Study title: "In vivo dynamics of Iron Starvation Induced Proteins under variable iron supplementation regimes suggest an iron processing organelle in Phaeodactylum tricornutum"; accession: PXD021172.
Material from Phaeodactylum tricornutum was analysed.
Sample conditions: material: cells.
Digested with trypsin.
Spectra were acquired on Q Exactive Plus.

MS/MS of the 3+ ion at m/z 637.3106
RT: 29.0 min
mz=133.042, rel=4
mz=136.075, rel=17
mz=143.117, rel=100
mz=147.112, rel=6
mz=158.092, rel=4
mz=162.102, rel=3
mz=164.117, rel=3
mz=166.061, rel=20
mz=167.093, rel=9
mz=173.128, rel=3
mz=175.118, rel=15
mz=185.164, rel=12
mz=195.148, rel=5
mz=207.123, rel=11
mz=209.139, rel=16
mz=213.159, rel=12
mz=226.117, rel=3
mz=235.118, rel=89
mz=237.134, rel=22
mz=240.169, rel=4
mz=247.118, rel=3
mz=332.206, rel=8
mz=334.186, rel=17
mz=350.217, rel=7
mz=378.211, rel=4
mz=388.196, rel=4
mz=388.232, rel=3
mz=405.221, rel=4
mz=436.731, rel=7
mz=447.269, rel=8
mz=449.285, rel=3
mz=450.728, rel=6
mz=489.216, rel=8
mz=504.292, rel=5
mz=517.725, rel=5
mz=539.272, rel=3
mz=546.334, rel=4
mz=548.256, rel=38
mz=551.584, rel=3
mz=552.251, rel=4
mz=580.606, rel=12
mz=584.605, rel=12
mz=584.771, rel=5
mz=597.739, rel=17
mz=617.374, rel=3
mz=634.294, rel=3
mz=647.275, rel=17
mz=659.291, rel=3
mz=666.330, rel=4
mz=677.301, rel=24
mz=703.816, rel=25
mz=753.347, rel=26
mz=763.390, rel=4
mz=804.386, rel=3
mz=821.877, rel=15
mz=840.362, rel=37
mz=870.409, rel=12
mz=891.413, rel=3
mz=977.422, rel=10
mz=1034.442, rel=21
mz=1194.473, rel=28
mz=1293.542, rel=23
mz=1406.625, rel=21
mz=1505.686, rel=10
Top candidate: (+57.02)-IPHVIVC(+57.02)GHYEC(+57.02)GGVR
Conf.: 80%
Neutral mass: 1908.910 Da
Identified fragments: y1 +R (175.118), y4 +GGV (388.232), y5 +C(+57.02) (548.256), y6 +E (677.301), y7 +Y (840.362), y8 +H (977.422), y8++ (489.216), y9 +G (1034.442), y9++ (517.725), y10 +C(+57.02) (1194.473), y10++ (597.739), y11 +V (1293.542), y11++ (647.275), y12 +I (1406.625), y12++ (703.816), y13 +V (1505.686), y13++ (753.347), y14++ +H (821.877), y15++ +P (870.409), y15+++ (580.606), b3 +(+57.02)-IPH (405.221), b4 +V (504.292), b5 +I (617.374), y1-NH3 (158.092), y6-H2O (659.291), a1 (143.117), a2 (240.169), VI-CO internal (185.164), PH-CO internal (207.123), HV-CO internal (209.139), VI internal (213.159), PH internal (235.118), HV internal (237.134), PHV internal (334.186), HVI internal (350.217), PHVI internal (447.269), HVIV internal (449.285), PHVIV internal (546.334), imm C(cam) (133.042), imm Y (136.075)